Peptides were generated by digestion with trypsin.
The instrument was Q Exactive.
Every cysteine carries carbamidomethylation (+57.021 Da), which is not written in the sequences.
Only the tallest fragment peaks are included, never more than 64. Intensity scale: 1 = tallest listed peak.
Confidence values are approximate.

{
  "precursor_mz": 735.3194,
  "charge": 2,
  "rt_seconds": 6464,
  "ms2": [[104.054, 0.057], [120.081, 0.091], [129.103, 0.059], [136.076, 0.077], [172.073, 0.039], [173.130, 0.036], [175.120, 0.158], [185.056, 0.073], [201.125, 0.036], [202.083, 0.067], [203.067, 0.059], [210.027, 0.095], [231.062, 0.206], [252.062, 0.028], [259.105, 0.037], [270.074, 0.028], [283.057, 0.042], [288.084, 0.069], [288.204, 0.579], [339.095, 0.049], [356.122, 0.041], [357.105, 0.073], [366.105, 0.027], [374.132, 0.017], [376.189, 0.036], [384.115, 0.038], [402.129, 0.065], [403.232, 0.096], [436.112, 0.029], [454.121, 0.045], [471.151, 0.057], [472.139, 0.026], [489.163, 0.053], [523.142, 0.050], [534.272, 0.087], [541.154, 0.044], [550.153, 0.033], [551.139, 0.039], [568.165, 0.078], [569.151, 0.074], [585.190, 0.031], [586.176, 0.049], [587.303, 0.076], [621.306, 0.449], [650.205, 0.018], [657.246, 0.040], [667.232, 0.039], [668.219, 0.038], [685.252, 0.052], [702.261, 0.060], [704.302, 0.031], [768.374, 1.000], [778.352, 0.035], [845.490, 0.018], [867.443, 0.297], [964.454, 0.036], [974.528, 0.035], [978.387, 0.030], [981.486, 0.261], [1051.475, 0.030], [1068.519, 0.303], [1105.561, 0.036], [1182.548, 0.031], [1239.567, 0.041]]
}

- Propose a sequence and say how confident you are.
  1. DDGNSNVFSMDLR (confidence 99%)

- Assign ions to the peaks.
  175.120: y1 +R, 288.204: y2 +L, 403.232: y3 +D, 534.272: y4 +M, 621.306: y5 +S, 768.374: y6 +F, 867.443: y7 +V, 981.486: y8 +N, 1068.519: y9 +S, 231.062: b2 +DD, 288.084: b3 +G, 402.129: b4 +N, 489.163: b5 +S, 964.454: y8-NH3, 270.074: b3-H2O, 384.115: b4-H2O, 471.151: b5-H2O, 585.190: b6-H2O, 586.176: b6-NH3, 203.067: a2, 374.132: a4, 172.073: int(GN), 202.083: int(NS), 259.105: int(GNS), 104.054: Imm-M, 120.081: Imm-F

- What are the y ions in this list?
  y1, y2, y3, y4, y5, y6, y7, y8 and y9.